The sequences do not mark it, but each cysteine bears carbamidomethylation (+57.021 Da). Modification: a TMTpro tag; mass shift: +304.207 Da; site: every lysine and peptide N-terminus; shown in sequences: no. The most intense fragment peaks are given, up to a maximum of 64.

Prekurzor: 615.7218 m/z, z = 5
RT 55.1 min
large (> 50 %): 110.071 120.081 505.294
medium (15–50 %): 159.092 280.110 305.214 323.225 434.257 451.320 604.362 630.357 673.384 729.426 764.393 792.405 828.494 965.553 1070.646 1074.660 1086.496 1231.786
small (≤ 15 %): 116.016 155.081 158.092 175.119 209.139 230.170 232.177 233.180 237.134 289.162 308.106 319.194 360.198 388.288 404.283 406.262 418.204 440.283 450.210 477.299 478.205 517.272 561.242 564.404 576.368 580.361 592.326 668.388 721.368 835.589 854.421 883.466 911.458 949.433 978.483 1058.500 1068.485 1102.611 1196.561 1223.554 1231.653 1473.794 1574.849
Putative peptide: EAVCFIPGEGHTLQEHHVVLVEGGR (0.99)
Modified residues: only the fixed ones; Molecular formula: C129[13C]7H213N37[15N]2O40S; Monoisotopic mass: 3073.5728 Da; Precursor mass error: -0.1 ppm; Intensity explained: 62%; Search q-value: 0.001; Protein match: Small ribosomal subunit protein uS12m (Mrps12, A0ABK0M531); Location: 110-134; Protein's organism: Rattus norvegicus; Precursor neutral mass: 3073.573 Da; Residues whose order the peaks leave open: I6-Q14
Fragment ions: 175.119 = y1, 289.162 = y3, 418.204 = y4, 517.272 = y5, 630.357 = y6, 729.426 = y7, 828.494 = y8, 965.553 = y9, 1102.611 = y10, 1231.653 = y11, 434.257 = b1, 505.294 = b2, 604.362 = b3, 764.393 = b4, 911.458 = b5, 158.092 = y1-17, 978.483 = b15-17(2+), 406.262 = a1, 477.299 = a2, 576.368 = a3, 883.466 = a5, 155.081 = PG internal, 209.139 = HV-28 internal, 237.134 = HV internal, 280.110 = CF-28 internal, 308.106 = CF internal, 478.205 = PGEGH internal, 110.071 = imm H, 120.081 = imm F, 305.214 = whole tag

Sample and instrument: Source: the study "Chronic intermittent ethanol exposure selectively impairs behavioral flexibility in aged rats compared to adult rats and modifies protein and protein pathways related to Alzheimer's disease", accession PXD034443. The sample derives from Rattus norvegicus. Sample conditions: material: hippocampus; time: aged (70 weeks old at start); tmt mix: ethanol gavage and water gavage rats; fraction: 19. Cleavage enzyme: trypsin. What were the spectra measured on? Q Exactive HF.